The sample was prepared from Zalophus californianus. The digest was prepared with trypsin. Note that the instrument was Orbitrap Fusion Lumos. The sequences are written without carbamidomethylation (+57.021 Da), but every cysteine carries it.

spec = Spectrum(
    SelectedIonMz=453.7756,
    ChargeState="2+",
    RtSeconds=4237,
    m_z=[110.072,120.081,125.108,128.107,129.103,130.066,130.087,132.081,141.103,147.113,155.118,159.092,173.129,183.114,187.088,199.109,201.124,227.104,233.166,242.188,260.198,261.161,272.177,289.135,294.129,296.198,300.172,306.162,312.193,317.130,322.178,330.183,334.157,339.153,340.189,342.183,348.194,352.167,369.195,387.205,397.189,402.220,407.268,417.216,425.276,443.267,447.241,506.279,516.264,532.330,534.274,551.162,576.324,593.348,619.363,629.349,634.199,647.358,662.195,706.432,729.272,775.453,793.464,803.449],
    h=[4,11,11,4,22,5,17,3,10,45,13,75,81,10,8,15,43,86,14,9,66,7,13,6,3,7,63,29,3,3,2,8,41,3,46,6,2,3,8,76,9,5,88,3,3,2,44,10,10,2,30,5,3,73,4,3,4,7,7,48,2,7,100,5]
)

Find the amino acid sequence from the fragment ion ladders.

In neutral form, the 2+ precursor at m/z 453.7756 has a mass of 905.537 Da.

The y-ion series, read from the C-terminus, with a start of 19.018 (water plus a proton):
y1 147.113: +128.095 = K
y2 260.198: +113.085 = L/I
y3 407.268: +147.070 = F
y4 593.348: +186.080 = W
y5 706.432: +113.084 = L/I
y6 793.464: +87.032 = S
What is left from the last y ion to MH+: 113.08 = L/I

b ladder from the N-terminus, baseline proton = 1.007:
b2 201.124: +200.117 = perhaps L/I + S, or T + V (order unknown)
b? 647.358: +446.234 = a stretch of undetermined residues
Mass difference, last b ion to MH+ minus H2O: 241.18 = perhaps K + L/I (order unknown)

Result: LSLWFLK, 905.537 Da (calculated). Telling L from I takes more than these masses.

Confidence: very high, 99%
Marked peaks: [(120.081, "imm F"), (129.103, "y1-H2O"), (130.087, "y1-NH3"), (147.113, "y1"), (159.092, "imm W"), (173.129, "a2"), (183.114, "b2-H2O"), (201.124, "b2"), (233.166, "int. FL-CO"), (242.188, "y2-H2O"), (260.198, "y2"), (261.161, "int. FL"), (272.177, "int. LW-CO"), (296.198, "b3-H2O"), (300.172, "int. LW"), (306.162, "int. WF-CO"), (334.157, "int. WF"), (369.195, "int. SLW-H2O"), (387.205, "int. SLW"), (407.268, "y3"), (447.241, "int. LWF"), (534.274, "int. SLWF"), (576.324, "y4-NH3"), (593.348, "y4"), (619.363, "a5"), (629.349, "b5-H2O"), (647.358, "b5"), (706.432, "y5"), (775.453, "y6-H2O"), (793.464, "y6")]